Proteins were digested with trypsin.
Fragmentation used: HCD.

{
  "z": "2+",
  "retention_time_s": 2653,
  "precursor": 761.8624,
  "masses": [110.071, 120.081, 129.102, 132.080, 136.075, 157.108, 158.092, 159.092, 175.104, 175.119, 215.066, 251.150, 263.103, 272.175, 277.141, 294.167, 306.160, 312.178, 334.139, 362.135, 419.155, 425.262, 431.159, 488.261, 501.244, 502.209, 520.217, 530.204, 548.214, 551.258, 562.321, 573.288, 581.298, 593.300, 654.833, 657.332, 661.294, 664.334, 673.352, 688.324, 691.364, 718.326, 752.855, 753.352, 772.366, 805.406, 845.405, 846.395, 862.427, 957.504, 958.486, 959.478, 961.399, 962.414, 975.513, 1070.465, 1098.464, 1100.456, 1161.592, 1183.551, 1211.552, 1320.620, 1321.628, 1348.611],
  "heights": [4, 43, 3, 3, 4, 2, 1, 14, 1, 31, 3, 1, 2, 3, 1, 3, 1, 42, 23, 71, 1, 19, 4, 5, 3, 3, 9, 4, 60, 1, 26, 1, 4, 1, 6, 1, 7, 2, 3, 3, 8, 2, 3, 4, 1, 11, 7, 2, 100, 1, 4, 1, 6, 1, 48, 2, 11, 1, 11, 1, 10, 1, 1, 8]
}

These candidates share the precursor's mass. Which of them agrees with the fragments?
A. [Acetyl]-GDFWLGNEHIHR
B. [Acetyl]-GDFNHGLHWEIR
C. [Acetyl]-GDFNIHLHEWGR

It's A: [Acetyl]-GDFWLGNEHIHR.

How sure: 99%
Labelled peaks: 862.427 -> y7; 362.135 -> b3; 548.214 -> b4; 975.513 -> y8; 120.081 -> imm(F); 312.178 -> y2; 175.119 -> y1; 562.321 -> y4; 334.139 -> a3; 425.262 -> y3; 159.092 -> imm(W); 1161.592 -> y9; 1098.464 -> b9; 805.406 -> y6; 1211.552 -> b10; 520.217 -> a4; 691.364 -> y5; 1348.611 -> b11; 845.405 -> y7-NH3; 661.294 -> b5; 961.399 -> b8; 654.833 -> y10²⁺; 488.261 -> y8²⁺; 581.298 -> y9²⁺; 753.352 -> parent-NH3²⁺; 958.486 -> y8-NH3; 530.204 -> b4-H2O; 110.071 -> imm(H); 294.167 -> y2-H2O; 752.855 -> parent-H2O²⁺; 673.352 -> y5-H2O; 215.066 -> b2; 718.326 -> b6; 1070.465 -> a9; 157.108 -> y1-H2O; 263.103 -> internal-DF; 1321.628 -> a11+i; 158.092 -> y1-NH3; 251.150 -> internal-HI; 957.504 -> y8-H2O; 1183.551 -> a10; 1320.620 -> a11